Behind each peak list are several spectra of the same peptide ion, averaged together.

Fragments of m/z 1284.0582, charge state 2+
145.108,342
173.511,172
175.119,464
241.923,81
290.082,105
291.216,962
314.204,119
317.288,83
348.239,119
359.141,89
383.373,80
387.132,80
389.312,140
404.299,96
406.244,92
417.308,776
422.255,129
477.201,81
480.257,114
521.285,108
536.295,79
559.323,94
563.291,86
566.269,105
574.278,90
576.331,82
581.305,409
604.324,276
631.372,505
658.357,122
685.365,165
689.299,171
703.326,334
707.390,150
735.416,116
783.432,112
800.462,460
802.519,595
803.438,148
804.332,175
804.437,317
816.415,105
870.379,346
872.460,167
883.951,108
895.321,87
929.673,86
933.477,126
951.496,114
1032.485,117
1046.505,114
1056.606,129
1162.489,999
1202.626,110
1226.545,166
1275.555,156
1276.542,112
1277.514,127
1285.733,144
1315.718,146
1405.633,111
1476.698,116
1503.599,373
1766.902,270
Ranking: {"[iTRAQ4plex]-K[iTRAQ4plex]PC[Carbamidomethyl]EC[Carbamidomethyl]TPEDYEC[Carbamidomethyl]ETGFTR": "secure"}
Modified residues: an iTRAQ 4-plex tag on the N-terminus, an iTRAQ 4-plex tag on K1, carbamidomethylation on C3, carbamidomethylation on C5 and carbamidomethylation on C12; Formula: C101[13C]6H163N27[15N]2O38S3; Theoretical neutral mass: 2566.1018 Da; Share of listed intensity explained: 40%; Backbone bonds with an ion: 9 of 17
Explained peaks: 145.108 = cleaved tag, 175.119 = y1, 359.141 = int C[Carbamidomethyl]TP, 387.132 = int PC[Carbamidomethyl]E, 389.312 = a1, 417.308 = b1, 480.257 = y4, 563.291 = y5-H2O, 581.305 = y5, 703.326 = b9++, 803.438 = b4, 870.379 = y7, 1046.505 = b6-H2O, 1162.489 = y9, 1275.555 = precursor-NH3++, 1277.514 = y10, 1405.633 = b9, 1503.599 = y12

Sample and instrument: Sample source (organism): Plasmodium falciparum. Method used for fragmentation: HCD.